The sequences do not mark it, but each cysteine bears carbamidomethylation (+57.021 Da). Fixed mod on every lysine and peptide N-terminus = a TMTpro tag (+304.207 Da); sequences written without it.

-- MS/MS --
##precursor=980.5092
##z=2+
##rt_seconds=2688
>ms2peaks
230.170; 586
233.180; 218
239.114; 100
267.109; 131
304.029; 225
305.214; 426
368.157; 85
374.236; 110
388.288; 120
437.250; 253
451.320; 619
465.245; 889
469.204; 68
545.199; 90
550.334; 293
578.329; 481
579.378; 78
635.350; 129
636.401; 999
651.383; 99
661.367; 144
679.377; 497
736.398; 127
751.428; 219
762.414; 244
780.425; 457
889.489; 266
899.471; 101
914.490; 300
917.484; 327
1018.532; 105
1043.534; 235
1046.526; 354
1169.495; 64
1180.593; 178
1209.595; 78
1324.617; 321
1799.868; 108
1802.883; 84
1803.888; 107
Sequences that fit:
1) CLTTHEYDGQK | very high, 99%
PTMs: only the fixed ones
Monoisotopic mass: 1959.0017 Da
Matched intensity: 82%
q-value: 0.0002
Precursor neutral mass: 1959.004 Da
Ions assigned: 451.320 [y1], 579.378 [y2], 636.401 [y3], 751.428 [y4], 914.490 [y5], 1043.534 [y6], 1180.593 [y7], 465.245 [b1], 578.329 [b2], 679.377 [b3], 780.425 [b4], 917.484 [b5], 1046.526 [b6], 1209.595 [b7], 1324.617 [b8], 661.367 [b3-18], 762.414 [b4-18], 899.471 [b5-18], 437.250 [a1], 550.334 [a2], 651.383 [a3], 889.489 [a5], 1018.532 [a6], 239.114 [internal TH], 267.109 [internal HE], 368.157 [internal THE], 469.204 [internal TTHE], 545.199 [internal HEYD], 305.214 [tag ion]

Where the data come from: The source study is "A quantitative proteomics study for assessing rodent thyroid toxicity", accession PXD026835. Taxonomy: Rattus norvegicus. Sample conditions: strain: Wistar (RjHan:WI), male; material: liver; fraction: 1. Digestion of the proteins employed trypsin. Setup: Q Exactive HF, HCD.